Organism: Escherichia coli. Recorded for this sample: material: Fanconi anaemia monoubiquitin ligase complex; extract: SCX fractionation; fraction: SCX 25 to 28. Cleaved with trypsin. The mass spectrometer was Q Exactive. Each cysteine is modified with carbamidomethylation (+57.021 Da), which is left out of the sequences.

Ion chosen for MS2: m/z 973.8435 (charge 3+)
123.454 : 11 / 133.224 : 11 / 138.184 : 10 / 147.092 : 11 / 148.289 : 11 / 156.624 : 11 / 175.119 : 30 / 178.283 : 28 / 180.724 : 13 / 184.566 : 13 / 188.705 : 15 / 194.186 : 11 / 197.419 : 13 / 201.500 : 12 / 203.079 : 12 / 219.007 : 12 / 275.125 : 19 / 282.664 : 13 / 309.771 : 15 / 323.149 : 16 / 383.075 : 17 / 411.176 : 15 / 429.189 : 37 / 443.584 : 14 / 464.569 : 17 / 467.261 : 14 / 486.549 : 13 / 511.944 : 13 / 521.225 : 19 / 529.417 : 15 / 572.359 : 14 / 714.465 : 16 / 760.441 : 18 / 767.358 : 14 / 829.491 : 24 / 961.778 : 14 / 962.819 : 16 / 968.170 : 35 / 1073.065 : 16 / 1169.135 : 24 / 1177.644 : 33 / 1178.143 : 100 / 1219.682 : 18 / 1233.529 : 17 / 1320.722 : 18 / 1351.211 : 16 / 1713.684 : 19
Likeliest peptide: QYHHPLAIHLDHHTKFDDIAQKVR (90%)
Modified residues: none
Formula: C132H199N41O35
Theoretical neutral mass: 2918.5052 Da
Precursor mass error: +1.2 ppm
Explained intensity: 31%
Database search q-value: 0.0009
From protein: D-tagatose-1,6-bisphosphate aldolase subunit GatY (gatY, P0C8J6)
Residues: 72-95
Taxon: Escherichia coli
Precursor neutral mass: 2918.509 Da
Order not shown by the fragments: Q1-H3, P5-H13, K15-D17, I19-V23
Assignments:
175.119 y1
714.465 y6
829.491 y7
1219.682 y10
1320.722 y11
1177.644 y20++
429.189 b3
1169.135 y20-NH3++
411.176 b3-H2O
323.149 b5-H2O++
968.170 p-NH3+++